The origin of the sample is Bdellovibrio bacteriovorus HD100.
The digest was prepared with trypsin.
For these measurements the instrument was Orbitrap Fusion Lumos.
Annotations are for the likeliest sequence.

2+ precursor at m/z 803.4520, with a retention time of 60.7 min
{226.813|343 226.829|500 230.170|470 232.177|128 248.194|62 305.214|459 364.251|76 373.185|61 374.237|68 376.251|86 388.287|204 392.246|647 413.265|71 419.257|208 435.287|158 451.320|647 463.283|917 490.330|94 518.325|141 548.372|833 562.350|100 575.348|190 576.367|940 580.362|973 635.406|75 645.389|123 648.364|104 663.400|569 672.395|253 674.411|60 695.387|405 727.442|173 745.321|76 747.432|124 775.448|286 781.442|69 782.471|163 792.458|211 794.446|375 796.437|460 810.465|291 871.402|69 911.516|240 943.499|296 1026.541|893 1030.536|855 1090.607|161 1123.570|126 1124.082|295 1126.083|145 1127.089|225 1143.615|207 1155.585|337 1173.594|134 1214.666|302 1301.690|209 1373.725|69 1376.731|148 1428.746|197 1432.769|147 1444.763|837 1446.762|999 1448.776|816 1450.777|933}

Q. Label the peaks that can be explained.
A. 451.320 is y1 +K(tmtpro); 580.362 is y2 +E; 695.387 is y3 +D; 796.437 is y4 +T; 943.499 is y5 +F; 1030.536 is y6 +S; 1143.615 is y7 +I; 1214.666 is y8 +A; 392.246 is b1 +(tmtpro)-S; 463.283 is b2 +A; 576.367 is b3 +I; 663.400 is b4 +S; 810.465 is b5 +F; 911.516 is b6 +T; 1026.541 is b7 +D; 1155.585 is b8 +E; 562.350 is y2-H2O; 645.389 is b4-H2O; 792.458 is b5-H2O; 364.251 is a1; 435.287 is a2; 548.372 is a3; 635.406 is a4; 782.471 is a5; 794.446 is p-H2O++; 305.214 is intact tag

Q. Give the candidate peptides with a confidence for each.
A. (tmtpro)-SAISFTDEK(tmtpro)
Confidence: near certain

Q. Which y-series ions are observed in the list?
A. y1, y2, y3, y4, y5, y6, y7 and y8.

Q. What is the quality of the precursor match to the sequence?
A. Compared with the calculated m/z (803.4526), the error amounts to -0.8 ppm.